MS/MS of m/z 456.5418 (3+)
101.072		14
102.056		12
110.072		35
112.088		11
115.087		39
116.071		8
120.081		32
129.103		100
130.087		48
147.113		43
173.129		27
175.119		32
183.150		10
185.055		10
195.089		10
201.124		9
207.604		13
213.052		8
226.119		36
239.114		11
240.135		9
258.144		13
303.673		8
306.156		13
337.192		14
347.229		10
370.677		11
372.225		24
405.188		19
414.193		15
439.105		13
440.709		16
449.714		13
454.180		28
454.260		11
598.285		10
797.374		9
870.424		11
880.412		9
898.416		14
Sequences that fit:
1. THRFS[Phospho]ESAPQK (very likely)
2. THRFSES[Phospho]APQK (long shot)
Too few site-determining ions to place the modification firmly.
Modifications: phosphorylation on S5
Calculated mass: 1366.6031 Da
Precursor error: +0.4 ppm
Backbone bonds with an ion: 3 of 10
Neutral mass: 1366.604 Da
Ions assigned (first sequence): y1 = 147.11 | y3 = 372.23 | b2 = 239.11 | y1-H2O = 129.10 | y1-NH3 = 130.09 | y2-NH3 = 258.14 | b5-H3PO4^2+ = 306.16 | b6-H3PO4^2+ = 370.68 | b7-H3PO4^2+ = 414.19 | b7-H2O^2+ = 454.18 | b8-H3PO4 = 898.42 | b8-H3PO4^2+ = 449.71 | Q immonium = 101.07 | E immonium = 102.06 | H immonium = 110.07 | R-NH3 immonium = 112.09 | F immonium = 120.08

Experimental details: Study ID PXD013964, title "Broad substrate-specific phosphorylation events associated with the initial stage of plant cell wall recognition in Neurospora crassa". This one is from Neurospora crassa. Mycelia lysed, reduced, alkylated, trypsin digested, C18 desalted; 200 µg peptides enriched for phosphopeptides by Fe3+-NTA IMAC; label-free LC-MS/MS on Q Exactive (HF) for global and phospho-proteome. The sample: strain: FGSC 2489; genotype: wild type; medium: Vogel's salts, pre-grown on 2% sucrose; treatment: D-galacturonic acid + L-rhamnose; dose: 1 mM each; time: 2 minute; extract: IMAC phosphopeptide enrichment.